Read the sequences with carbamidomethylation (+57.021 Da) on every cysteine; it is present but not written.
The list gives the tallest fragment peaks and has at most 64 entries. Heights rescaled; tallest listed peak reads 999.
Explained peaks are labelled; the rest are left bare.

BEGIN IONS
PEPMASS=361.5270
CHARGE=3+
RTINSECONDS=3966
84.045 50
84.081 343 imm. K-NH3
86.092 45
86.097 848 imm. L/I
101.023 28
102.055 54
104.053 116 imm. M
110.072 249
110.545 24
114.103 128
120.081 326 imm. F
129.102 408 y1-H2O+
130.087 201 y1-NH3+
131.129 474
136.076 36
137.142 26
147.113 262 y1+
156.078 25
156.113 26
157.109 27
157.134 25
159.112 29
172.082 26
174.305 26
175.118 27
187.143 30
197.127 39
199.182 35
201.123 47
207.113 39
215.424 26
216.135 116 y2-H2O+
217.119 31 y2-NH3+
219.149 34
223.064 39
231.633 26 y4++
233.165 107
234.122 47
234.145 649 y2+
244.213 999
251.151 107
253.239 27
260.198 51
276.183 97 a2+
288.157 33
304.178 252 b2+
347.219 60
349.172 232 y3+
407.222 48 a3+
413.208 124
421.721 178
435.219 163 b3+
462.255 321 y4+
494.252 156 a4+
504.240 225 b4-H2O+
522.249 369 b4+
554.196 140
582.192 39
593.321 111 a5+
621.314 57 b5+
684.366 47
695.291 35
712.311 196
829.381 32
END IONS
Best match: RFMSVLDSK
Assignment confidence: almost certain
Modified residues: none | Formula: C47H79N13O14S | Monoisotopic mass: 1081.5590 Da | Mass error: +0.1 ppm | Cleavages seen: 7 of 8 | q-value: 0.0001 | Taxon: Helicobacter pylori | Observed mass: 1081.559 Da | Residues whose order the peaks leave open: R1-F2

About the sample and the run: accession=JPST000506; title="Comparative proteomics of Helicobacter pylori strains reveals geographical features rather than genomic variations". Conditions of this sample: organism: Helicobacter pylori. Digestion of the proteins employed trypsin.